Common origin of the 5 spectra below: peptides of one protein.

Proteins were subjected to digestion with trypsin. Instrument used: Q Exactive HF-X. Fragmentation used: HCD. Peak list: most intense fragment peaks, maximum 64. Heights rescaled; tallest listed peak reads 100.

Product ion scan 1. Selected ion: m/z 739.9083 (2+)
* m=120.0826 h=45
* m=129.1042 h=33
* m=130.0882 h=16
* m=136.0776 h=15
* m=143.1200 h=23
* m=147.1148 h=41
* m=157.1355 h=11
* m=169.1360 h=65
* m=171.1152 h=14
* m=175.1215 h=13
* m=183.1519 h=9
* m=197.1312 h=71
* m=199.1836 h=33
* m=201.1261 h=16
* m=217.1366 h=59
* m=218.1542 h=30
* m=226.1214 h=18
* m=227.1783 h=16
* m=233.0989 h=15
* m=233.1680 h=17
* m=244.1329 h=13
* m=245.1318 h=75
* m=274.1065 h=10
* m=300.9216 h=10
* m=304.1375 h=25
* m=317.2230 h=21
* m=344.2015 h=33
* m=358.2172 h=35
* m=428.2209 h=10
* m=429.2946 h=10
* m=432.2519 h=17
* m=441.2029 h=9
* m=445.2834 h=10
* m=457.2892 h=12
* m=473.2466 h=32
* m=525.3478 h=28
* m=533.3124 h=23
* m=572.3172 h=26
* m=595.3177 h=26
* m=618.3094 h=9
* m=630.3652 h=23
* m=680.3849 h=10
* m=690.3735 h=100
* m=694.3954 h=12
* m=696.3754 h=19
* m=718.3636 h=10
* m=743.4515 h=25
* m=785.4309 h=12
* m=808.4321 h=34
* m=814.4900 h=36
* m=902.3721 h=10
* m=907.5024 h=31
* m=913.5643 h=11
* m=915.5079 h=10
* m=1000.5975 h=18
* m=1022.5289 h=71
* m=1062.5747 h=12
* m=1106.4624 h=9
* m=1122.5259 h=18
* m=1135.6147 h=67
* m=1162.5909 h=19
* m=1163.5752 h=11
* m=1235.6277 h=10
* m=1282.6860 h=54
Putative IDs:
1) VPFLDVNVYDVAK	99%
Identified fragments: F immonium = 120.0826; y1-18 = 129.1042; y1-17 = 130.0882; Y immonium = 136.0776; int. VA-28 = 143.1200; y1 = 147.1148; a2 = 169.1360; int. VA = 171.1152; b2 = 197.1312; y2-17 = 201.1261; int. PF-28 = 217.1366; y2 = 218.1542; int. PF = 245.1318; y3 = 317.2230; b3 = 344.2015; int. PFL = 358.2172; int. DVNV = 428.2209; a4 = 429.2946; y4 = 432.2519; b4 = 457.2892; int. PFLD = 473.2466; b5 = 572.3172; y5 = 595.3177; y12^2 = 690.3735; b7 = 785.4309; y7 = 808.4321; y8 = 907.5024; y9 = 1022.5289; y10 = 1135.6147; b10 = 1162.5909; y11 = 1282.6860
Apparently also in the isolation window: SGETEDSTIADISVALNAGQIK/3 at m/z 740.38, with b3 = 274.1065; y4 = 445.2834; y6 = 630.3652; y7 = 743.4515; y8 = 814.4900; y9 = 913.5643; y10 = 1000.5975; b11 = 1106.4624

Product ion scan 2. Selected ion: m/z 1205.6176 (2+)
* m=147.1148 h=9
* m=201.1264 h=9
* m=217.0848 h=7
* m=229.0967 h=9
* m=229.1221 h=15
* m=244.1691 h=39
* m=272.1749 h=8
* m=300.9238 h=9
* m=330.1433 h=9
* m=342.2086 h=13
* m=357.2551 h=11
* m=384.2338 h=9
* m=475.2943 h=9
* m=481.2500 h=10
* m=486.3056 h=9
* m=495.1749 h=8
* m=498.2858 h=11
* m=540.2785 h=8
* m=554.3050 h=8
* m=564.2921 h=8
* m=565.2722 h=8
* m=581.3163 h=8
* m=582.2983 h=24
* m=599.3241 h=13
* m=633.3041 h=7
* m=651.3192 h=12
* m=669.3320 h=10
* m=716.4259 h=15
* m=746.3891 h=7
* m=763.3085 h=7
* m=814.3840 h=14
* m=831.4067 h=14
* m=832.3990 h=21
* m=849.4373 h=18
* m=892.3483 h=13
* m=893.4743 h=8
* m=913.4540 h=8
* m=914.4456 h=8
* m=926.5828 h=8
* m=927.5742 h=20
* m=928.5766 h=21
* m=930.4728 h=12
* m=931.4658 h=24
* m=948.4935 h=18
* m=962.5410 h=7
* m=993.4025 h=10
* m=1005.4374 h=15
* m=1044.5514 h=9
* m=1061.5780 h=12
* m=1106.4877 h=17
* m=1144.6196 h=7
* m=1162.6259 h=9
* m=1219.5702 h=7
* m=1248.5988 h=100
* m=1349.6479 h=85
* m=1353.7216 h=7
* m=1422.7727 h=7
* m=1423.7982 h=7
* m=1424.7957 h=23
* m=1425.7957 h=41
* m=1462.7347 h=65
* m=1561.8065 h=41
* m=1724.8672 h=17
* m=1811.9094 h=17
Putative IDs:
1) LGVNNTSYVITPEEFMEELPK	99%
Identified fragments: y1 = 147.1148; int. NN = 229.0967; y2 = 244.1691; int. NNT = 330.1433; y3 = 357.2551; b4 = 384.2338; b5-17 = 481.2500; b6-18 = 581.3163; b6-17 = 582.2983; b6 = 599.3241; b7-17 = 669.3320; y6 = 746.3891; int. PEEFME = 763.3085; b8-18 = 831.4067; b8-17 = 832.3990; b9-18 = 930.4728; b9-17 = 931.4658; b9 = 948.4935; b10-17 = 1044.5514; b10 = 1061.5780; b11-18 = 1144.6196; b11 = 1162.6259; y10 = 1248.5988; y11 = 1349.6479; y12 = 1462.7347; y13 = 1561.8065; y14 = 1724.8672; y15 = 1811.9094

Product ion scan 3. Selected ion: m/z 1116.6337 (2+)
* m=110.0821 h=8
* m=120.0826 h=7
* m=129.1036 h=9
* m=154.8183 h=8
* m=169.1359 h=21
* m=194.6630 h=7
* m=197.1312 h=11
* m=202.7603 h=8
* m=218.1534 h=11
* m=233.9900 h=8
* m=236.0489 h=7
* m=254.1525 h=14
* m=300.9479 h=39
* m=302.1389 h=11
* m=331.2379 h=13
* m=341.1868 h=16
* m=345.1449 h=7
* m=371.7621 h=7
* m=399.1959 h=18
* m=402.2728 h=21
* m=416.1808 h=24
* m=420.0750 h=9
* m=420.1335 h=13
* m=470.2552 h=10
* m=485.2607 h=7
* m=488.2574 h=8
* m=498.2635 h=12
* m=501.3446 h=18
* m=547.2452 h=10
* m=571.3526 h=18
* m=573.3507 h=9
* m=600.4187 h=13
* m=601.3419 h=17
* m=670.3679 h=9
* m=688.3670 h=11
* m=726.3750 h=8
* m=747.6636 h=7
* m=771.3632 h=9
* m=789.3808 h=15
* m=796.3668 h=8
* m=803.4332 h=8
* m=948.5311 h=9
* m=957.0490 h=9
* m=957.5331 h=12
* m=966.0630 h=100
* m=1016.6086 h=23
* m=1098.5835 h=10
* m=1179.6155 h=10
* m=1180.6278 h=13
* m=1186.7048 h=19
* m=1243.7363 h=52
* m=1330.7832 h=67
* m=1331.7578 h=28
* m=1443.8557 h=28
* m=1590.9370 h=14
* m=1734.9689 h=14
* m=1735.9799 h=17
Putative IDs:
1) SDVPVGSFLSGGIDSTIVVALAK	90%
Identified fragments: F immonium = 120.0826; y1-18 = 129.1036; int. VP-28 = 169.1359; int. VP = 197.1312; y2 = 218.1534; int. PVG = 254.1525; b3 = 302.1389; y3 = 331.2379; int. PVGS = 341.1868; b4 = 399.1959; y4 = 402.2728; int. PVGSF = 488.2574; b5 = 498.2635; y5 = 501.3446; y6 = 600.4187; int. PVGSFL = 601.3419; b8-18 = 771.3632; b8 = 789.3808; y20-18^2 = 957.0490; y20-17^2 = 957.5331; y20^2 = 966.0630; y10 = 1016.6086; y12 = 1186.7048; y13 = 1243.7363; y14 = 1330.7832; y15 = 1443.8557; y16 = 1590.9370; y18 = 1734.9689; y18+i = 1735.9799

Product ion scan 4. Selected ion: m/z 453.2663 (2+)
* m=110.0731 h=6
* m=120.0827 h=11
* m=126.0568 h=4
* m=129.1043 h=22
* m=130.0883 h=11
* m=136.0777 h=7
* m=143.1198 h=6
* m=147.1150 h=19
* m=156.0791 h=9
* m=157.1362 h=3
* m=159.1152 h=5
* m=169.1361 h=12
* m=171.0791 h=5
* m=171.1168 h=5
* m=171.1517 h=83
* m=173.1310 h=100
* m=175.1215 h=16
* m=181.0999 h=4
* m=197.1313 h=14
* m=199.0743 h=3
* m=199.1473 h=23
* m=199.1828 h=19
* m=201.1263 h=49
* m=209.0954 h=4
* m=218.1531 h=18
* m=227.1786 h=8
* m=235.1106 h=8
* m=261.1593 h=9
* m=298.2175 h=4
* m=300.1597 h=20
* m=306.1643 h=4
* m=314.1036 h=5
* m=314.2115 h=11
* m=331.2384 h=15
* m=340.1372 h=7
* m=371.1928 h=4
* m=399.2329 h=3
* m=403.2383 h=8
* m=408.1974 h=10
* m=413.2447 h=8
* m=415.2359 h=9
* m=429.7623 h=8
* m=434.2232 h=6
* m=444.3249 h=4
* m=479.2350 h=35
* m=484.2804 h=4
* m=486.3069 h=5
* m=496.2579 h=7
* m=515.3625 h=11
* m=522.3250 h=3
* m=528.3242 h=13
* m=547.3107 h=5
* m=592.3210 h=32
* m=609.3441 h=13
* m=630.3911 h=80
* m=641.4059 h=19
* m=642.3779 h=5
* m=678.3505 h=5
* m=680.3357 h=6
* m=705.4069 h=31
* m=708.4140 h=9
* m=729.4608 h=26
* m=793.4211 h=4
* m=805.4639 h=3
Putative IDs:
1) SLLLAM[+15.9949]NK	99%
Identified fragments: y1-18 = 129.1043; y1-17 = 130.0883; y1 = 147.1150; a2 = 173.1310; b2 = 201.1263; y2 = 261.1593; int. LLA = 298.2175; b3 = 314.2115; y3 = 408.1974; y4-64 = 415.2359; y4 = 479.2350; y5-64 = 528.3242; y5 = 592.3210; y6-64 = 641.4059; y6 = 705.4069

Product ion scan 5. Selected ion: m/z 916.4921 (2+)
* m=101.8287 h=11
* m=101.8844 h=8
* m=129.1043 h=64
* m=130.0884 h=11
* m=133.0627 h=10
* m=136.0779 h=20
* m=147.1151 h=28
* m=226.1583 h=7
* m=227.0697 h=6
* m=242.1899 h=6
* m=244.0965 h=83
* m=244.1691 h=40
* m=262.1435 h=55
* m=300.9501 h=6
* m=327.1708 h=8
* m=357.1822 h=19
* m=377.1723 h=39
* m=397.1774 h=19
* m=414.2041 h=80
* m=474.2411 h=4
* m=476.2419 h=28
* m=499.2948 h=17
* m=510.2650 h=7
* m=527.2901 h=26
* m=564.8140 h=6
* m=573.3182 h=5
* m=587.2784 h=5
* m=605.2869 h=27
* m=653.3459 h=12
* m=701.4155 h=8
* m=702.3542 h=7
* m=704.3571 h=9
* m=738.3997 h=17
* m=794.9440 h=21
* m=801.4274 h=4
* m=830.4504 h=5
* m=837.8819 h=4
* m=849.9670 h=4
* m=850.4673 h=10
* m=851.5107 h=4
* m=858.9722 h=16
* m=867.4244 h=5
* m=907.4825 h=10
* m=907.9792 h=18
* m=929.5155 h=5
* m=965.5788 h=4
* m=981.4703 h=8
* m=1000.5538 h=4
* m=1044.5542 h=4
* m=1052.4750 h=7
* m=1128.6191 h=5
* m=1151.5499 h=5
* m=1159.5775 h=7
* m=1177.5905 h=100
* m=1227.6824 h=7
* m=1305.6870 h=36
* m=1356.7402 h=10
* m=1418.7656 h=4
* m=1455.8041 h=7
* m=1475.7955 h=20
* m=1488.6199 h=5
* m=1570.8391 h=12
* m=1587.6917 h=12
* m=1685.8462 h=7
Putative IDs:
1) DQIGIKPVNYVEVDDK	99%
Identified fragments: y1-18 = 129.1043; y1-17 = 130.0884; Y immonium = 136.0779; y1 = 147.1151; int. KP = 226.1583; b2-17 = 227.0697; int. IK = 242.1899; b2 = 244.0965; y2 = 262.1435; b3 = 357.1822; y3 = 377.1723; b4-17 = 397.1774; b4 = 414.2041; int. PVNY = 474.2411; y4 = 476.2419; a5 = 499.2948; b5-17 = 510.2650; b5 = 527.2901; b10^2 = 564.8140; y5-18 = 587.2784; y5 = 605.2869; y11^2 = 653.3459; int. PVNYVE = 702.3542; y6 = 704.3571; y13^2 = 738.3997; y14^2 = 794.9440; y15-18^2 = 849.9670; y15-17^2 = 850.4673; b8 = 851.5107; y15^2 = 858.9722; y7 = 867.4244; p-18^2 = 907.4825; p-17^2 = 907.9792; y8 = 981.4703; b10 = 1128.6191; y10-18 = 1159.5775; y10 = 1177.5905; b11 = 1227.6824; y11 = 1305.6870; b12 = 1356.7402; y12 = 1418.7656; b13 = 1455.8041; y13 = 1475.7955; b14 = 1570.8391

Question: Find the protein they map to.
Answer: asparagine synthase (glutamine-hydrolyzing) (asnB, A0A1D2LRT6, Brochothrix thermosphacta).

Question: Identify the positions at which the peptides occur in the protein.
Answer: DQIGIKPVNYVEVDDK (142-157), SLLLAMNK (166-173), SDVPVGSFLSGGIDSTIVVALAK (255-277), LGVNNTSYVITPEEFMEELPK (308-328), VPFLDVNVYDVAK (498-510).

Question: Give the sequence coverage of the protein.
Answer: 81 of the 633 residues, or 13%.